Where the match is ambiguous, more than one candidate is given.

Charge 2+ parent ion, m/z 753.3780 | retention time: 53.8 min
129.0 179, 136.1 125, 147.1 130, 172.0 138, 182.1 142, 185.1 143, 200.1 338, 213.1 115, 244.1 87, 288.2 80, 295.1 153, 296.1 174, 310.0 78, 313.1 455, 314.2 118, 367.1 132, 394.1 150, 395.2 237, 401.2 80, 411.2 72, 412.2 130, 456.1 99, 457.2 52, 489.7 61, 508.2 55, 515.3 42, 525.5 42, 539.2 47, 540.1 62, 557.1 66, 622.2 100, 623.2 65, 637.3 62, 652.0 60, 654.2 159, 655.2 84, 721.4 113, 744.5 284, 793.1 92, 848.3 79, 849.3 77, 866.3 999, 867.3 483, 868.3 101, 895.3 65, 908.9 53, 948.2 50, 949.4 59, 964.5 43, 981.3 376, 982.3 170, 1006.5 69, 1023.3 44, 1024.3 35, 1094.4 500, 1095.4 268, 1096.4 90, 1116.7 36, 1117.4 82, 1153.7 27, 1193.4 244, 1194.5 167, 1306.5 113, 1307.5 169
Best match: QALVLDPDNETYK
Probability: 0.99
Modified residues: none
Monoisotopic mass: 1504.7409 Da
Precursor mass error: +0.3 ppm
Matched intensity: 71%
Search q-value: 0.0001
Neutral mass: 1504.741 Da
Residues whose order the peaks leave open: Q1-A2, P7-D8
Fragment annotation: 147.1 y1, 310.0 y2, 411.2 y3, 540.1 y4, 654.2 y5, 866.3 y7, 981.3 y8, 1094.4 y9, 1193.4 y10, 1306.5 y11, 200.1 b2, 313.1 b3, 412.2 b4, 129.0 y1-18, 637.3 y5-17, 848.3 y7-18, 182.1 b2-18, 295.1 b3-18, 296.1 b3-17, 395.2 b4-17, 508.2 b5-17, 622.2 b6-18, 949.4 b9-17, 172.0 a2, 394.1 b4-18 or y3-17, 744.5 precursor-18^2, 136.1 imm Y, 655.2 y5 isotope, 867.3 y7 isotope, 982.3 y8 isotope, 1194.5 y10 isotope

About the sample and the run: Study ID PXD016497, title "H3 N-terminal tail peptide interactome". This sample is of Xenopus laevis origin. Sample conditions: material: egg extract; extract: biotinylated H3.3 N-terminal tail peptide pull-down, streptavidin beads. The sample was digested using trypsin. Instrument: Orbitrap Fusion; fragmentation: HCD. Fragment tolerance: 0.5 m/z.